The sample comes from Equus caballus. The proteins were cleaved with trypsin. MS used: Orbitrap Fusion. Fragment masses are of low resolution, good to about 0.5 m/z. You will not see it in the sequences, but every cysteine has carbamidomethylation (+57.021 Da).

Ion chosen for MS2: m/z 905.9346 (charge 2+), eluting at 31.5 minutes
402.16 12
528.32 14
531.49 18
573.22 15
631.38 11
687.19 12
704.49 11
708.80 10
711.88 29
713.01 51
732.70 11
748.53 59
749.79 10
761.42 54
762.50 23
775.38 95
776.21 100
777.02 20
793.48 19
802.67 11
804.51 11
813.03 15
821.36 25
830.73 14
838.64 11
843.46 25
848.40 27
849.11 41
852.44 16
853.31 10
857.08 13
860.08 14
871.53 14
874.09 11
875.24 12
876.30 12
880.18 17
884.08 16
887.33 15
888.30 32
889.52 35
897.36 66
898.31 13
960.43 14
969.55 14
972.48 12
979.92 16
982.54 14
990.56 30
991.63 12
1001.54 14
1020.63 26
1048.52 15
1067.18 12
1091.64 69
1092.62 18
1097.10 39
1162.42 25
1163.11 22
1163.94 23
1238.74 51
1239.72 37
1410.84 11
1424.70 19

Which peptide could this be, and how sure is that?
- DAEAWFTTKTEELNR (0.99)

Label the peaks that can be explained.
402.16 (y3), 573.22 (b5), 713.01 (y11 2+), 748.53 (y12 2+), 761.42 (y6), 762.50 (y6 M+1), 813.03 (y13 2+), 821.36 (b7), 871.53 (y7-H2O), 889.52 (y7), 897.36 (precursor-H2O 2+), 990.56 (y8), 991.63 (y8 M+1), 1091.64 (y9), 1092.62 (y9 M+1), 1238.74 (y10), 1239.72 (y10 M+1), 1424.70 (y11)

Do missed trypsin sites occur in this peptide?
1, on the C-terminal side of K9.

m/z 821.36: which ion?
m/z 821.36 corresponds to b7, i.e. the first 7 residues (DAEAWFT), charge 1+.

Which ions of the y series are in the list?
y3, y6, y7, y8, y9, y10, y11, y12 and y13.